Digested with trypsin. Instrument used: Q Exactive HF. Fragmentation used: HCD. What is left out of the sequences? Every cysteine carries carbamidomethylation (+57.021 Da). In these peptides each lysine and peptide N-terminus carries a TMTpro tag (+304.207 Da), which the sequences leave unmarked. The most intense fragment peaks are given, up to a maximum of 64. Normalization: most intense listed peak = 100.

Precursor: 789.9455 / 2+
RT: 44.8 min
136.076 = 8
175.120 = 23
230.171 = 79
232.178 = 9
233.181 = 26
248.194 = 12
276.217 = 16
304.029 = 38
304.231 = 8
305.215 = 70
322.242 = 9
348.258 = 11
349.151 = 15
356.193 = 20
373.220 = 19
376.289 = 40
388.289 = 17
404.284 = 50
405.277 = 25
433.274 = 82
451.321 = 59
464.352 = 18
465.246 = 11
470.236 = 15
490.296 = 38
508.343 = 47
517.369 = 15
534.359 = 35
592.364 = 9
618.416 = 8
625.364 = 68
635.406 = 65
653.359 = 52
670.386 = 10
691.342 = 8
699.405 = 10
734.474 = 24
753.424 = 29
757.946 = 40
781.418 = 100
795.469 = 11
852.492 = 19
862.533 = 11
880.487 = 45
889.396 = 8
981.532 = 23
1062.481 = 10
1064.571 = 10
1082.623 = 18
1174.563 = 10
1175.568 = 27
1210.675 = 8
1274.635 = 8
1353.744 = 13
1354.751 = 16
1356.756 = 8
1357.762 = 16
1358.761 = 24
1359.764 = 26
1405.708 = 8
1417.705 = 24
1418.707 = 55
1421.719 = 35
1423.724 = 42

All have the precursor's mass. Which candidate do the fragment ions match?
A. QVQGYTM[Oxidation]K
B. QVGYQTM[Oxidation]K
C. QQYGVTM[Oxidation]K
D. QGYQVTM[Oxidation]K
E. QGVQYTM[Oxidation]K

QGYQVTM[Oxidation]K, labeled D.

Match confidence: 99%
Peak labels: 136.076 -> immonium Y; 305.215 -> whole tag; 349.151 -> internal GYQ; 405.277 -> a1; 433.274 -> b1; 451.321 -> y1; 490.296 -> b2; 534.359 -> y2-CH4SO; 625.364 -> a3; 635.406 -> y3-CH4SO; 653.359 -> b3; 699.405 -> y3; 734.474 -> y4-CH4SO; 753.424 -> a4; 757.946 -> p-CH4SO(2+); 781.418 -> b4; 852.492 -> a5; 862.533 -> y5-CH4SO; 880.487 -> b5; 981.532 -> b6; 1064.571 -> b7-CH4SO; 1082.623 -> y7-CH4SO